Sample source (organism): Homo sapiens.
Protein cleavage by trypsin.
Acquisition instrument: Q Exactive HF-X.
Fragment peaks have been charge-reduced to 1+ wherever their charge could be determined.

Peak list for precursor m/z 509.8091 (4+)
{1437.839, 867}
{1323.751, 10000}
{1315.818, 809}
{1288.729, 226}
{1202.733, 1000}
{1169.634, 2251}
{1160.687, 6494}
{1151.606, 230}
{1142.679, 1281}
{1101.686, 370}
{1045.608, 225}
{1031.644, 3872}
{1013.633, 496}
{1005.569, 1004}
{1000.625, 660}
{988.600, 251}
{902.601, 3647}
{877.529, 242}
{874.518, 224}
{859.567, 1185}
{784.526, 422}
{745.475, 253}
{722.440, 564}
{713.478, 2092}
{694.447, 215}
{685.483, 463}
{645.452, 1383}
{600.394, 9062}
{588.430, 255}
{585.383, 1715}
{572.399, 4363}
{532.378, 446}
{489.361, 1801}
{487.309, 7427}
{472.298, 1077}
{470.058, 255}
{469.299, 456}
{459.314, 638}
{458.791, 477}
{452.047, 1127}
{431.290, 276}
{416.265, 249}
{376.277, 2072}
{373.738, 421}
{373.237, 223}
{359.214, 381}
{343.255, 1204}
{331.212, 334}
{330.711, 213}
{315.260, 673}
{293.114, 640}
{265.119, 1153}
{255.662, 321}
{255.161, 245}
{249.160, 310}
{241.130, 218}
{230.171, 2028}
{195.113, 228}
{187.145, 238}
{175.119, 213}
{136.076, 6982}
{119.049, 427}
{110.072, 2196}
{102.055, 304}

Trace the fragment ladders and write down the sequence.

The precursor has m/z 509.8091 and charge 4+, which gives a neutral mass of 2035.207 Da.

The y series is read from the C-terminus and starts from water plus a proton (19.018):
y1 376.277: +357.259 = K(+229.16)
y2 489.361: +113.084 = L/I
y3 588.430: +99.069 = V
y4 645.452: +57.022 = G
y6 902.601: +257.149 = possibly R + T
y7 1031.644: +129.043 = E
y8 1160.687: +129.043 = E
y9 1323.751: +163.064 = Y
How far from the last y ion to MH+? 712.46 = a stretch that the mass alone does not identify

b fragments, read from the N-terminus, starting with one proton (1.007):
b1 343.255: +342.248 = L/I with the terminal +229.16
b3 487.309: +144.054 = possibly G + S
b4 600.394: +113.085 = L/I
b5 713.478: +113.084 = L/I

What the steps support is (tmt)-L{144.054}LLYEE{257.149}GVLK(tmt); they leave the rest open. Mass does not tell L from I, so L stands for either.

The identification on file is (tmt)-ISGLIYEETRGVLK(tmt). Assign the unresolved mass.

The gap of 144.054 is SG, calculated 144.053.
The gap of 257.149 is TR, calculated 257.149.
The peptide's calculated mass is 2035.208 Da.

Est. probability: 99%
Ion assignments: Imm-E (102.055), Imm-Y (136.076), intact tag (230.171), internal YE-CO (265.119), internal YE (293.114), a1 (315.260), b1 (343.255), y1 (376.277), a3 (459.314), b3-H2O (469.299), b3 (487.309), y2 (489.361), a4 (572.399), y3 (588.430), b4 (600.394), y4 (645.452), a5 (685.483), b5 (713.478), y5-NH3 (784.526), y6 (902.601), y7-H2O (1013.633), y7 (1031.644), y8-H2O (1142.679), y8 (1160.687), y9 (1323.751)